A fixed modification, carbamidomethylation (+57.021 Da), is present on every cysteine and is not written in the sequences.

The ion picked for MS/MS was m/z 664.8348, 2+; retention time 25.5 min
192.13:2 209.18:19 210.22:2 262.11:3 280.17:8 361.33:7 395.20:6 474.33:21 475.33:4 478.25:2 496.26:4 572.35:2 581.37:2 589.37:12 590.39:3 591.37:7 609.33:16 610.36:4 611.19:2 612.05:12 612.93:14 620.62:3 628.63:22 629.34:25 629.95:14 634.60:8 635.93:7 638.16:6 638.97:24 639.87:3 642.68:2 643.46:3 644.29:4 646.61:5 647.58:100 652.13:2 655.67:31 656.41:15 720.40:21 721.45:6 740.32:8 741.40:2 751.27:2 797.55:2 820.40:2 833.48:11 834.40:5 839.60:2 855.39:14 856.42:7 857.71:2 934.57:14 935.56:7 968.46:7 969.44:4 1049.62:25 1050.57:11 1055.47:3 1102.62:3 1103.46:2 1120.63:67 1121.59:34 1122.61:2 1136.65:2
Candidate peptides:
* AHADTIMDLSVR (weak)
* AHADTLMDLSVR (weak)
Precursor neutral mass: 1327.655 Da
Fragment matches (first sequence): y3 361.33, y4 474.33, y5 589.37, y6 720.40, y7 833.48, y8 934.57, y9 1049.62, y10 1120.63, y11^2+ 629.34, b2 209.18, b3 280.17, b4 395.20, b5 496.26, b6 609.33, b7 740.32, b8 855.39, b9 968.46, b10 1055.47, y5-17 572.35, y10-18 1102.62, b2-17 192.13, b3-18 262.11, b5-18 478.25, b6-18 591.37, parent-18^2+ 655.67, y4 isotope 475.33, y5 isotope 590.39, b6 isotope 610.36, y6 isotope 721.45, b7 isotope 741.40, y7 isotope 834.40, b8 isotope 856.42, y8 isotope 935.56, b9 isotope 969.44, y9 isotope 1050.57, y10-18 isotope 1103.46, y10 isotope 1121.59

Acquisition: The sample was prepared from Eubacterium limosum. Sample conditions: strain: ATCC 8486; material: cells; medium: defined medium with 50 mM proline betaine; treatment: growth substrate proline betaine. The digestion used trypsin. Measured on Orbitrap Fusion. Fragment masses are of low resolution, good to about 0.5 m/z.